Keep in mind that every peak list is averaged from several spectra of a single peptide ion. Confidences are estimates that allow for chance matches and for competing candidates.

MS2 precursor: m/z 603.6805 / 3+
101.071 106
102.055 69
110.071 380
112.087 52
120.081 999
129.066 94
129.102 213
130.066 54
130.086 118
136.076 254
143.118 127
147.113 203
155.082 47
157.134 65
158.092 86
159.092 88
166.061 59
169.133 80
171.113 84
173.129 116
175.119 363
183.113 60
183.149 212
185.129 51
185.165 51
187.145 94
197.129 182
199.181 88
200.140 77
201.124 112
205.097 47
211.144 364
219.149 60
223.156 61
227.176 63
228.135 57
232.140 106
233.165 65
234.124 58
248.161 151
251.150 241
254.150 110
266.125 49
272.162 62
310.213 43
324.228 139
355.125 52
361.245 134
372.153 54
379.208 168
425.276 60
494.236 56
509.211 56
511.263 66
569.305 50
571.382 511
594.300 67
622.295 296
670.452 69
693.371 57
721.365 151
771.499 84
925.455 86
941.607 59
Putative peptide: LHQN[+0.9840]QVFGLTVPLITK
Chance of being right: 99%
Alternatives: none close
Modified residues: deamidation on N4; Elemental formula: C84H137N21O23; Matched intensity: 78%; Organism: Escherichia coli; Order not shown by the fragments: L1-H2, P12-L13
Interpreted peaks:
120.081	imm F
571.382	y5
110.071	imm H
211.144	int(PL)
622.295	b5
251.150	b2
129.102	y1-H2O
183.149	int(PL-CO)
147.113	y1
197.129	int(VP)
379.208	b3
721.365	b6
248.161	y2
324.228	int(PLI)
361.245	y3
143.118	int(GL-CO)
130.086	y1-NH3
173.129	int(TV-CO)
201.124	int(TV)
254.150	int(GLT-H2O)
101.071	imm Q
199.181	int(LI-CO)
925.455	b8
171.113	int(GL)
771.499	y7
169.133	int(VP-CO)
200.140	int(QV-CO)
670.452	y6
594.300	a5
511.263	b9-NH3++
227.176	int(LI)
272.162	int(GLT)
223.156	a2
183.113	int(TV-H2O)
425.276	int(PLIT)
941.607	y9
693.371	a6
228.135	int(QV)
494.236	b4
509.211	int(HQN[+0.9840]Q)
372.153	int(QN[+0.9840]Q)
266.125	int(HQ)
205.097	int(FG)
310.213	int(VPL)

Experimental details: Species sampled: Escherichia coli. For these spectra the fragmentation method was HCD.